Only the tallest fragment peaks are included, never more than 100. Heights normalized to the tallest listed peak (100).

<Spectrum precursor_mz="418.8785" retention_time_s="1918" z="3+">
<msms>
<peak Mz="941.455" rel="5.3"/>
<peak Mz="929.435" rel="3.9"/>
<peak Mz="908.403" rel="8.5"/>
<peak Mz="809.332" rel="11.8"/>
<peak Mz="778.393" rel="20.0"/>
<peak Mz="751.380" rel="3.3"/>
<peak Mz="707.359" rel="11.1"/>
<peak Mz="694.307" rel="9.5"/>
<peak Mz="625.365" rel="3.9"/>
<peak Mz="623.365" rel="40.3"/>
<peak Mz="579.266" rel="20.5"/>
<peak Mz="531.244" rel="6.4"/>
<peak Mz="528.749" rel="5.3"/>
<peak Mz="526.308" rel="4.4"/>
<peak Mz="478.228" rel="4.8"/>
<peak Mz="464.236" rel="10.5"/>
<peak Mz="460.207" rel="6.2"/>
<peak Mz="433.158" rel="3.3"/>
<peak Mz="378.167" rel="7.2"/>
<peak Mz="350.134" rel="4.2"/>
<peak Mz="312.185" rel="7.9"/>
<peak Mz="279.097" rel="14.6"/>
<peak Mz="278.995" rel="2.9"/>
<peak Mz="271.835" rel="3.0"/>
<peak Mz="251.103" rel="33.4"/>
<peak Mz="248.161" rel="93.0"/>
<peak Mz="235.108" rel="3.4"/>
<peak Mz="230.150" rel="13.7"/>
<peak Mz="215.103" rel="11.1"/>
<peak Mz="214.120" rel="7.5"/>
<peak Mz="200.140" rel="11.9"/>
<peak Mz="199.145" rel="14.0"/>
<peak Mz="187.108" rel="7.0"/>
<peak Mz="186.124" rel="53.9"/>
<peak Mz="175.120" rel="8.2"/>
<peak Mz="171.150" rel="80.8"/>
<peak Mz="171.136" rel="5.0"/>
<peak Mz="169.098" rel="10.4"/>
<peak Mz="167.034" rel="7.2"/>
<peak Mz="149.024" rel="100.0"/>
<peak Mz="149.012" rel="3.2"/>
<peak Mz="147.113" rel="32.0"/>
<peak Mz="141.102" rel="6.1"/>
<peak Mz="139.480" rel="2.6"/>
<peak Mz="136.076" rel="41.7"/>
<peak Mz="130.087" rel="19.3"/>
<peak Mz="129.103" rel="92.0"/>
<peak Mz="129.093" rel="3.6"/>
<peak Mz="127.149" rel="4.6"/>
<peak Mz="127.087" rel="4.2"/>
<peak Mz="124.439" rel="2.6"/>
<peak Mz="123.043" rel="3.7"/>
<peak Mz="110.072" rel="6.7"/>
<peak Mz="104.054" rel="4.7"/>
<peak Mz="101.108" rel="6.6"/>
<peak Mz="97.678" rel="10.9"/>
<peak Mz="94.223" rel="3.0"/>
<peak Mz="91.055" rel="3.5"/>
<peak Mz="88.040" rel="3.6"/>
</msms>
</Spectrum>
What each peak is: y2 = 248.161, y1-H2O = 129.103, a2 = 171.150, imm(Y) = 136.076, y1 = 147.113, y5 = 579.266, y7 = 778.393, y1-NH3 = 130.087, b2 = 199.145, y2-H2O = 230.150, y6 = 707.359, y4 = 464.236, internal VDY = 378.167, imm(K) = 101.108, internal KDTD = 460.207, y8 = 941.455, y9++ = 528.749, internal DYAK = 478.228, internal DYA = 350.134, imm(D) = 88.040, internal DTDT = 433.158
Possible identities:
- VVDYAKDTDTK, high
PTMs: none
Molecular formula: C54H87N13O21
Mass error: -0.2 ppm
Matched intensity: 53%
Bonds covered: 8 of 10
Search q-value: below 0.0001
Precursor neutral mass: 1253.614 Da
Order taken from the database: T8-D9

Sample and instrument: The study's record names Leishmania tarentolae and Trypanosoma cruzi cruzi. Proteins were subjected to digestion with trypsin. Spectra were acquired by HCD fragmentation; the instrument was Q Exactive.